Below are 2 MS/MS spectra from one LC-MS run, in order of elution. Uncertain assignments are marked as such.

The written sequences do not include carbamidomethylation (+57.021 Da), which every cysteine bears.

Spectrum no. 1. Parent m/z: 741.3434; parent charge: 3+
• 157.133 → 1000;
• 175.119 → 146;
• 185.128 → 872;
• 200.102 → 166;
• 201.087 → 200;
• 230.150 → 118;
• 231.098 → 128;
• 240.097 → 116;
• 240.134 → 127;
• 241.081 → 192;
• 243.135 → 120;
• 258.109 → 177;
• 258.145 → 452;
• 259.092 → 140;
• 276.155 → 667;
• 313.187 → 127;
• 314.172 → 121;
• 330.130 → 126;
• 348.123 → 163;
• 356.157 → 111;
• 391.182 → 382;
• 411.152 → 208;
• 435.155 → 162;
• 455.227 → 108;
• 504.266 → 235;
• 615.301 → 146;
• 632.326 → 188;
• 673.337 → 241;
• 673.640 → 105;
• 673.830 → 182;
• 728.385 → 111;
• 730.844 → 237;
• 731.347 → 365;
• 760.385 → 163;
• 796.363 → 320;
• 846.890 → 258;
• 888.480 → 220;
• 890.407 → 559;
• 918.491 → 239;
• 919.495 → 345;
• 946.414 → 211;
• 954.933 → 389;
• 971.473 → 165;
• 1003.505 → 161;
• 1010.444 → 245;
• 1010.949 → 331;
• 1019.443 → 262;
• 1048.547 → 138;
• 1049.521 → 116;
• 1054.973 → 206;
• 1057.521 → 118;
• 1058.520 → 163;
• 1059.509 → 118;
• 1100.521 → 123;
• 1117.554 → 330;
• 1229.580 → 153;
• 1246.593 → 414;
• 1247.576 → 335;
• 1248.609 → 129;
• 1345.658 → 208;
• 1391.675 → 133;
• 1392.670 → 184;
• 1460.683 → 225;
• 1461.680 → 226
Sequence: LAQ[Deamidated]ESTMDVENDKQQLDEK (95%)
Mass error: +1.2 ppm
Residues the ladder does not order: E18-K19
Matched peaks: a2 at 157.133; b2 at 185.128; AQ[Deamidated] internal at 201.087; Q[Deamidated]E-CO internal at 231.098; Q[Deamidated]E-H2O internal at 241.081; y2-H2O at 258.145; Q[Deamidated]E internal at 259.092; y2 at 276.155; b3 at 314.172; AQ[Deamidated]E internal at 330.130; TMD internal at 348.123; y3 at 391.182; STMD internal at 435.155; y4 at 504.266; y5-NH3 at 615.301; y5 at 632.326; y11²⁺ at 673.337; y12²⁺ at 730.844; y12²⁺ isotope at 731.347; y6 at 760.385; y13²⁺ at 796.363; y14²⁺ at 846.890; y7 at 888.480; y15²⁺ at 890.407; y16-NH3²⁺ at 946.414; y16²⁺ at 954.933; y8 at 1003.505; y17-H2O²⁺ at 1010.444; y17-NH3²⁺ at 1010.949; y17²⁺ at 1019.443; y18²⁺ at 1054.973; y9-NH3 at 1100.521; y9 at 1117.554; y10-NH3 at 1229.580; y10 at 1246.593; y11 at 1345.658; y12 at 1460.683; y12 isotope at 1461.680

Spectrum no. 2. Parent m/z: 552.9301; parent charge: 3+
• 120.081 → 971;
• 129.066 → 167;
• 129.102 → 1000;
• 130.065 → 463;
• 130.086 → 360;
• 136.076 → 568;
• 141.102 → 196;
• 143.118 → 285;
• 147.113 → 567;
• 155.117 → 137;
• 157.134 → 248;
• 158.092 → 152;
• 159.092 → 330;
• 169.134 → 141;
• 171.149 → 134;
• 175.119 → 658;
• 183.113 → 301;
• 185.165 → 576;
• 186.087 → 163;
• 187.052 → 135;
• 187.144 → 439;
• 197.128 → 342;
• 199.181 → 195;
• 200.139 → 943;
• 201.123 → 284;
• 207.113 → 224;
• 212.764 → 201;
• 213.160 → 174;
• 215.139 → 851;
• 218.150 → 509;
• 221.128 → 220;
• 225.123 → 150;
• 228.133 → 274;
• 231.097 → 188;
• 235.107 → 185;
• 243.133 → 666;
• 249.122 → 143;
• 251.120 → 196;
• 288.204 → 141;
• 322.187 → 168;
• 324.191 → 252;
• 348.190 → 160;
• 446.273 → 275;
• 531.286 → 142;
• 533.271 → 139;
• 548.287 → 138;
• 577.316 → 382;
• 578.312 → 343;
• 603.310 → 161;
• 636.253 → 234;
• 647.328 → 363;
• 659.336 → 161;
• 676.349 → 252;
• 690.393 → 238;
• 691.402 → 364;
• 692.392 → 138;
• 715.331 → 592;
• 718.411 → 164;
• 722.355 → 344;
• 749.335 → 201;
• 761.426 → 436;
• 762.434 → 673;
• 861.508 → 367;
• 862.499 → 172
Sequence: NLTEEMAGLDETIAK and a sodium ion in place of a proton (+21.982 Da), position not fixed by the fragments (40%); else none of these (60%)
Matched peaks: y1-H2O at 129.102; y1-NH3 at 130.086; y1 at 147.113; a2 at 200.139; y2-NH3 at 201.123; y2 at 218.150; b2 at 228.133; y6 at 676.349; y13²⁺ at 715.331

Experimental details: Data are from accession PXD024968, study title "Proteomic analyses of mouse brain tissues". The specimen is from Mus musculus. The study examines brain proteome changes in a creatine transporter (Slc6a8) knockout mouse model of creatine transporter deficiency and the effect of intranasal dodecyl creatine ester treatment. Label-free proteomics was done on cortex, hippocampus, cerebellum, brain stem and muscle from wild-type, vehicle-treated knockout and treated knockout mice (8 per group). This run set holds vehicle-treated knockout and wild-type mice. Proteins were digested with trypsin. Measured on Q Exactive HF (HCD).